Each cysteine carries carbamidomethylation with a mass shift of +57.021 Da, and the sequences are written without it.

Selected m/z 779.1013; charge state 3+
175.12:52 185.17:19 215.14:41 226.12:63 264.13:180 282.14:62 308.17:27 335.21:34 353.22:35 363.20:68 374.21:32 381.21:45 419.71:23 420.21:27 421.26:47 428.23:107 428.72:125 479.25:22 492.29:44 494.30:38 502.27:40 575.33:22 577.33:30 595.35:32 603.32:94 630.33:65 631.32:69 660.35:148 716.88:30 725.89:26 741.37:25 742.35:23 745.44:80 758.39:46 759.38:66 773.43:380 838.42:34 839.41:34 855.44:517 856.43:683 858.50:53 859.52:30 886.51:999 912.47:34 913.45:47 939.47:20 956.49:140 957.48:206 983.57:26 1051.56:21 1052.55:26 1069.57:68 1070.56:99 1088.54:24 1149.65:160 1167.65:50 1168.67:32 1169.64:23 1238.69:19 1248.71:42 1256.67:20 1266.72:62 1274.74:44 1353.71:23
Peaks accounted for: b9 (886.51), y7 (855.44), b8 (773.43), internal-PPS-H2O (264.13), b12-H2O (1149.65), b7 (660.35), y8 (956.49), y7 2+ (428.23), b6 (603.32), a8 (745.44), y9 (1069.57), y5 (630.33), internal-PQ (226.12), internal-PPS (282.14), b13 (1266.72), y1 (175.12), b12 (1167.65), internal-LGIH (421.26), y6 (758.39), internal-PPSV (381.21), b10 2+ (492.29), b13-H2O (1248.71), internal-LT (215.14), y4 (502.27), internal-PPSVL (494.30), y7-NH3 (838.42), internal-PPSVLT (595.35), y3 (374.21), y13-NH3 2+ (716.88), internal-GIH (308.17), b10 (983.57), y9-NH3 (1052.55), y6-NH3 (741.37), y7-NH3 2+ (419.71), a6 (575.33), y9-H2O (1051.56), y8-NH3 (939.47)
Suggested sequence: [-17.0265]-QALGIHGLLPPSVLTPQQQAQR
Assignment confidence: 0.99
Mods: cyclisation to pyroglutamate on the N-terminus
Precursor mass error: +0.5 ppm
Share of listed intensity explained: 67%
Backbone bonds with an ion: 14 of 21
Protein: Malic enzyme (M514_03287, A0A085NL52)
Order taken from the database: Q1-H6, P11-S12, A20-Q21

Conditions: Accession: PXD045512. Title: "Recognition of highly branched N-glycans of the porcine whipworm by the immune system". Taxonomy: Trichuris suis. The study characterises N-glycans of the porcine whipworm Trichuris suis and tests their recognition by lectins, C-reactive protein and infected pig sera using a natural glycan microarray. The deposited LC-MS/MS run is a proteomic identification of a selected SDS-PAGE gel band from worm material. SDS-PAGE band excised, reduced, alkylated, in-gel trypsin digestion; nano-LC on Acclaim PepMap C18 (25 cm) with acetonitrile/formic acid gradient; Q Exactive HF Orbitrap, positive mode, top-10 HCD data-dependent acquisition. Digested with trypsin.